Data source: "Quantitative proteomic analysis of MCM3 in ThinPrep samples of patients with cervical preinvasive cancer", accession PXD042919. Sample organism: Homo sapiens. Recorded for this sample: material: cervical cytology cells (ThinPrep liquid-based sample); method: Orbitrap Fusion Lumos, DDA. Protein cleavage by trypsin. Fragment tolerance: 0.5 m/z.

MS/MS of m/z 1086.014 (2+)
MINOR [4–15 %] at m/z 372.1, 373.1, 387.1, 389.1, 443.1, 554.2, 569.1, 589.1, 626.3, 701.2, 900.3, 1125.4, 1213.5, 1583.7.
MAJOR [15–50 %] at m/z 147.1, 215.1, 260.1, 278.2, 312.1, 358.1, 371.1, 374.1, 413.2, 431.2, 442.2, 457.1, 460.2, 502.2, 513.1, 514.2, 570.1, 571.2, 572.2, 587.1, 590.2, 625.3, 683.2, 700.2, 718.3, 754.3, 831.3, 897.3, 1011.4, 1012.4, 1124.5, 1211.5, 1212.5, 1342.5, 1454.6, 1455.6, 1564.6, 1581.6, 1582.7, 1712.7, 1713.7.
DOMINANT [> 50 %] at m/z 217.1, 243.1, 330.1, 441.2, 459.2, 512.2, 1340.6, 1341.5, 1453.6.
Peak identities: 147.1 -> y1 +K | 278.2 -> y2 +M | 441.2 -> y3 +Y | 512.2 -> y4 +A | 625.3 -> y5 +L | 754.3 -> y6 +E | 897.3 -> y7 +E(+14.02) | 1011.4 -> y8 +N | 1124.5 -> y9 +L | 1211.5 -> y10 +S | 1340.6 -> y11 +E | 1453.6 -> y12 +I | 1581.6 -> y13 +Q | 1712.7 -> y14 +M | 217.1 -> b2 +TD | 330.1 -> b3 +L | 459.2 -> b4 +E | 590.2 -> b5 +M | 718.3 -> b6 +Q | 831.3 -> b7 +I | 260.1 -> y2-H2O | 1564.6 -> y13-NH3 | 312.1 -> b3-H2O | 572.2 -> b5-H2O | 700.2 -> b6-H2O | 1713.7 -> b15-NH3 | 431.2 -> a4 | 442.2 -> y3 M+1 | 460.2 -> b4 M+1 | 513.1 -> y4 M+1 | 626.3 -> y5 M+1 | 1012.4 -> y8 M+1 | 1125.4 -> y9 M+1 | 1212.5 -> y10 M+1 | 1341.5 -> y11 M+1 | 1454.6 -> y12 M+1 | 1582.7 -> y13 M+1
Top hit: TDLEMQIESLNE(+14.02)ELAYMK
Certainty: 0.80
Other candidates: TDLEMQIESLNEE(+14.02)LAYMK (0.10)
Localization is not certain.
Precursor neutral mass: 2170.013 Da